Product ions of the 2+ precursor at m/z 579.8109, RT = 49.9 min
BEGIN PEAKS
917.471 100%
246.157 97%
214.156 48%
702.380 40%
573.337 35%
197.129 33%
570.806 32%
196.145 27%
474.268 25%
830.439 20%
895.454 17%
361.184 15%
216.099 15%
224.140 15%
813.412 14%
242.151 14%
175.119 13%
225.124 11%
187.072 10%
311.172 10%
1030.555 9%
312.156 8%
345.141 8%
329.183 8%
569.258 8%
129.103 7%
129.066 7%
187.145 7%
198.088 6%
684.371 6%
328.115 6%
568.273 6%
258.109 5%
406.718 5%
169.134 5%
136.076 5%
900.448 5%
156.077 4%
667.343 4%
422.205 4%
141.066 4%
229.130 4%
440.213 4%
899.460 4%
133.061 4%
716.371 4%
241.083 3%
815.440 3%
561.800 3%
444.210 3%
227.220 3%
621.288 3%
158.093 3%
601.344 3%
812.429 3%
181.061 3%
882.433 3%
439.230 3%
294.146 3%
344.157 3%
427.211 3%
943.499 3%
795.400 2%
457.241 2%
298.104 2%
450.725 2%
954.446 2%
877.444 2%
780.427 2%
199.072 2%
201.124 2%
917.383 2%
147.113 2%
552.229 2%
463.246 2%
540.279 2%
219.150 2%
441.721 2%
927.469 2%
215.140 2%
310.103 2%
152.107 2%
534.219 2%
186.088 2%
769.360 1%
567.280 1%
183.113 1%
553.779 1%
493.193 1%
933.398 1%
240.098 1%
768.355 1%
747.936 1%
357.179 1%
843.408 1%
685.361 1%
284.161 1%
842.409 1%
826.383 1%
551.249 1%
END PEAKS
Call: QLSQEVLDAR
ID confidence: 0.99
Lower-ranked matches: nothing close
Molecular formula: C48H83N15O18 | Calculated monoisotopic mass: 1157.6041 Da | Matched intensity: 76% | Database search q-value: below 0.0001 | From protein: Uncharacterized protein wu:fi37e09 isoform X1 (wu:fi37e09, A0A8M1RI06) | Position in protein: 292-301 | Order taken from the database: none
Peak annotations: 158.093 [y1-NH3] | 175.119 [y1] | 183.113 [int. LS-H2O] | 187.072 [int. DA] | 198.088 [int. SQ-H2O] | 201.124 [int. LS] | 214.156 [a2] | 216.099 [int. SQ] | 224.140 [b2-H2O] | 225.124 [b2-NH3] | 229.130 [y2-NH3] | 240.098 [int. QE-H2O] | 242.151 [b2] | 246.157 [y2] | 258.109 [int. QE] | 311.172 [b3-H2O] | 312.156 [b3-NH3] | 329.183 [b3] | 344.157 [y3-NH3] | 345.141 [int. SQE] | 357.179 [int. QEV] | 361.184 [y3] | 406.718 [y7-H2O^2] | 439.230 [b4-H2O] | 440.213 [b4-NH3] | 444.210 [int. SQEV] | 450.725 [y8-NH3^2] | 457.241 [b4] | 474.268 [y4] | 568.273 [b5-H2O] | 569.258 [b5-NH3] | 570.806 [parent-H2O^2] | 573.337 [y5] | 667.343 [b6-H2O] | 684.371 [y6-H2O] | 702.380 [y6] | 780.427 [b7-H2O] | 812.429 [y7-H2O] | 813.412 [y7-NH3] | 830.439 [y7] | 895.454 [b8-H2O] | 899.460 [y8-H2O] | 900.448 [y8-NH3] | 917.471 [y8] | 1030.555 [y9]

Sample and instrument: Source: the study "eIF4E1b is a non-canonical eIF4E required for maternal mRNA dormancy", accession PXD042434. The biological material was derived from Danio rerio. Digestion protease: trypsin. Dissociation method: HCD.